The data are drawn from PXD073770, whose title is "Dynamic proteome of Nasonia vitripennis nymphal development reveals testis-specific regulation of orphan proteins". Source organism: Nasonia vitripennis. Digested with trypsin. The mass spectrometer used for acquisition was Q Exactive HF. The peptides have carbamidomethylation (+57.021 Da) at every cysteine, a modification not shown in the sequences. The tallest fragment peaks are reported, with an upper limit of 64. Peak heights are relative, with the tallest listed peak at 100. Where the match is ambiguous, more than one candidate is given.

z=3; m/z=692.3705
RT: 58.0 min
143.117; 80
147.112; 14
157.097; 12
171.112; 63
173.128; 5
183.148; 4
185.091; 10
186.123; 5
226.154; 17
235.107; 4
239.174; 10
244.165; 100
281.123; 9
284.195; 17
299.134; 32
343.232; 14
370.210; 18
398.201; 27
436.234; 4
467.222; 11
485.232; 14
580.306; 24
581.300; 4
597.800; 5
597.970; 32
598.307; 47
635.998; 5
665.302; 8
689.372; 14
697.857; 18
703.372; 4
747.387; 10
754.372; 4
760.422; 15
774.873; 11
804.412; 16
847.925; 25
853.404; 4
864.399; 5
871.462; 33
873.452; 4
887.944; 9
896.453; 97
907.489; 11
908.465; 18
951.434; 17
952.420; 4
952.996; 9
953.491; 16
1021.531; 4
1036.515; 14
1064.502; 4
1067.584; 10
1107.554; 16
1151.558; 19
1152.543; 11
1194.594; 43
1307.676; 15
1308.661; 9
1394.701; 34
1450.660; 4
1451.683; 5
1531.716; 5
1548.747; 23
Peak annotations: 143.117 a2, 147.112 y1, 157.097 int PS-CO, 171.112 b2, 185.091 int PS, 226.154 y2-H2O, 244.165 y2, 281.123 int PSN-H2O, 284.195 b3, 299.134 int PSN, 343.232 y3, 398.201 int PSNV, 485.232 int PSNVS, 597.800 y10^2+, 597.970 y16^3+, 598.307 y16^3+ 13C, 697.857 y12^2+, 747.387 y13^2+, 804.412 y14^2+, 847.925 y15^2+, 887.944 y16-NH3^2+, 896.453 y16^2+, 908.465 y7, 952.996 y17^2+, 953.491 y17^2+ 13C, 1036.515 y8, 1107.554 y9, 1194.594 y10, 1307.676 y11, 1394.701 y12
Assignment: GILPSNVSISAQNCYKVPK
Confidence in the match: confident
Modified residues: only the fixed ones
Chemical formula: C91H151N25O28S
Protein match: Triosephosphate isomerase (100114064, A0A7M7IUE0)
Taxon: Nasonia vitripennis
Measured neutral mass: 2074.090 Da
Order taken from the database: G1-I2, N13-K16